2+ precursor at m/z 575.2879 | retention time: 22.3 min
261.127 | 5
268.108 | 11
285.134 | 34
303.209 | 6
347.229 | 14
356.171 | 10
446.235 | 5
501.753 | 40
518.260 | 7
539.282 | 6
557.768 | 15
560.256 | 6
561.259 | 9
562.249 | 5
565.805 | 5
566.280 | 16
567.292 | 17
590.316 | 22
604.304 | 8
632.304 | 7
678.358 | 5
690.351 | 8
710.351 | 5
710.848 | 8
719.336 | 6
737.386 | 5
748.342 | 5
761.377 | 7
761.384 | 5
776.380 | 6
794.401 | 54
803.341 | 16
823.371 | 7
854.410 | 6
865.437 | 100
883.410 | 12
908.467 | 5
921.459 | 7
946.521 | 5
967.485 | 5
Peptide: FHAGFAGDLSK (confident)
Modified residues: none
Calculated mass: 1148.5615 Da
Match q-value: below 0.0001
Measured neutral mass: 1148.561 Da
Peak identities:
261.127 | 5 = ?
268.108 | 11 = ?
285.134 | 34 = b2
303.209 | 6 = ?
347.229 | 14 = y3
356.171 | 10 = b3
446.235 | 5 = ?
501.753 | 40 = y10²⁺
518.260 | 7 = ?
539.282 | 6 = ?
557.768 | 15 = ?
560.256 | 6 = b5
561.259 | 9 = ?
562.249 | 5 = ?
565.805 | 5 = ?
566.280 | 16 = prec-H2O²⁺
567.292 | 17 = ?
590.316 | 22 = y6
604.304 | 8 = ?
632.304 | 7 = ?
678.358 | 5 = ?
690.351 | 8 = ?
710.351 | 5 = ?
710.848 | 8 = ?
719.336 | 6 = ?
737.386 | 5 = y7
748.342 | 5 = ?
761.377 | 7 = ?
761.384 | 5 = ?
776.380 | 6 = y8-H2O
794.401 | 54 = y8
803.341 | 16 = b8
823.371 | 7 = ?
854.410 | 6 = ?
865.437 | 100 = y9
883.410 | 12 = ?
908.467 | 5 = ?
921.459 | 7 = ?
946.521 | 5 = ?
967.485 | 5 = ?

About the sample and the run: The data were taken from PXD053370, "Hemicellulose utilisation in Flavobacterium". The sample comes from Flavobacterium sp. F52. Recorded for this sample: strain: DSM2064 (UW101); material: whole cells; medium: minimal A medium with xyloglucan. The protease here was trypsin. These spectra were measured on Orbitrap Fusion.